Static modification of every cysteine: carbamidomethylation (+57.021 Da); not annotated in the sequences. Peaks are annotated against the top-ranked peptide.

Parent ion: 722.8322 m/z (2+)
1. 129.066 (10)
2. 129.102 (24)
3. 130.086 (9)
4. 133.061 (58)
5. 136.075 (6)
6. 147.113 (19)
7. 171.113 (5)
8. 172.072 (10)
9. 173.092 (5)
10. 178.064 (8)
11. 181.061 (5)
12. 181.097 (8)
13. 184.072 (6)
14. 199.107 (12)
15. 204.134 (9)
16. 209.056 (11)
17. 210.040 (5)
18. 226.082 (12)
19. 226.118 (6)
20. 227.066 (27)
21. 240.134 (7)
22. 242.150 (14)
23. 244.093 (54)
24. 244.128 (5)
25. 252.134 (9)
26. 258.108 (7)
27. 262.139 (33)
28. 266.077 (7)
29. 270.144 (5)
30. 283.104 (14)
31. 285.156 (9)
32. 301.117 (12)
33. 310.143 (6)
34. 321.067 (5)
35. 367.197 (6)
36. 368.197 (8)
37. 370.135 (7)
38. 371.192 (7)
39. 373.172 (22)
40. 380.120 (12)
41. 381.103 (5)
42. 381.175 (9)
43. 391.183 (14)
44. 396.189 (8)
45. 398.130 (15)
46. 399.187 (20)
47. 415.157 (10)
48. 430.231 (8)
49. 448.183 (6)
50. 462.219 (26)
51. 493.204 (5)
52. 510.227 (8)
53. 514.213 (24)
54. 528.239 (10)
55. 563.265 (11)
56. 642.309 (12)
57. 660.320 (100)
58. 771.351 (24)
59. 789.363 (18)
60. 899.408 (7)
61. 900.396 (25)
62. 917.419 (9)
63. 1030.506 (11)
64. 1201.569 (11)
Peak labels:
147.113,y1
262.139,y2
391.183,y3
462.219,y4
563.265,y5
660.320,y6
789.363,y7
917.419,y8
1030.506,y9
1201.569,y11
244.093,b2
301.117,b3
415.157,b4
528.239,b5
129.102,y1-H2O
130.086,y1-NH3
244.128,y2-H2O
373.172,y3-H2O
642.309,y6-H2O
771.351,y7-H2O
899.408,y8-H2O
900.396,y8-NH3
226.082,b2-H2O
227.066,b2-NH3
283.104,b3-H2O
398.130,b4-NH3
510.227,b5-H2O
171.113,internal-PT-CO
172.072,internal-GN
173.092,internal-TA
181.097,internal-PT-H2O
199.107,internal-PT
242.150,internal-LQ
252.134,internal-PTA-H2O
258.108,internal-QE
270.144,internal-PTA
285.156,internal-GNL
371.192,internal-LQE
399.187,internal-EPTA
514.213,internal-PTAED
Suggested sequence: DQGNLQEPTAEDK
Chance of being right: 99%
Close rivals: nothing close
PTMs: none | Chemical formula: C58H93N17O26 | Theoretical neutral mass: 1443.6478 Da | Cleavages seen: 11 of 12 | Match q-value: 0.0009 | Neutral mass: 1443.650 Da | Stretches of unproven order: D1-Q2

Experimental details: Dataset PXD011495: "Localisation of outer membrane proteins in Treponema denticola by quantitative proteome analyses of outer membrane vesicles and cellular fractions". Species of origin: Treponema denticola ATCC 35405. Proteolysis: trypsin. Instrument | Q Exactive.